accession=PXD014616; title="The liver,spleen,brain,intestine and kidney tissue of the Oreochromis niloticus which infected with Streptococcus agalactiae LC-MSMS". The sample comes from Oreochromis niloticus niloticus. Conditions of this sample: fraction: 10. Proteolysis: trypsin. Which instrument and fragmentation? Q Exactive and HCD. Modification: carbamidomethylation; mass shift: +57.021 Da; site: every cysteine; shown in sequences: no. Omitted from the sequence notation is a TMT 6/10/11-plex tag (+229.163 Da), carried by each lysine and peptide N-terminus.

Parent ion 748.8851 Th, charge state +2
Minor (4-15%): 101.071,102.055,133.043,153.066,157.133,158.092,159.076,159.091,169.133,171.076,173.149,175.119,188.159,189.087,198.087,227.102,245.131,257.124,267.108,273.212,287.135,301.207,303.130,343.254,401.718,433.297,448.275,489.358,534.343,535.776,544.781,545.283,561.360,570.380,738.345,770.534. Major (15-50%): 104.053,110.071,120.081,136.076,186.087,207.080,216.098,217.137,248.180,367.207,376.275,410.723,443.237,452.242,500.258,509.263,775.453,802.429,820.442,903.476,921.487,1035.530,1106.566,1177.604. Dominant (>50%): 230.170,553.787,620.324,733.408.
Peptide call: AFGDLSTNAAIMG, 0.99
Theoretical neutral mass: 1495.7544 Da | Explained intensity: 46% | Bond coverage: 10 of 12 | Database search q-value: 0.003 | Source protein: Hemoglobin subunit epsilon 1 (HBE1, A0A669B8U4)
Peak assignments: [(104.053, "immonium M"), (120.081, "immonium F"), (207.080, "y_2"), (230.170, "whole tag"), (257.124, "internal-NAA"), (273.212, "a_1"), (287.135, "internal-TNA"), (301.207, "b_1"), (303.130, "internal-STN"), (448.275, "b_2"), (620.324, "b_4"), (733.408, "b_5"), (802.429, "b_6-H2O"), (820.442, "b_6"), (903.476, "b_7-H2O"), (921.487, "b_7"), (1035.530, "b_8"), (1106.566, "b_9"), (1177.604, "b_10")]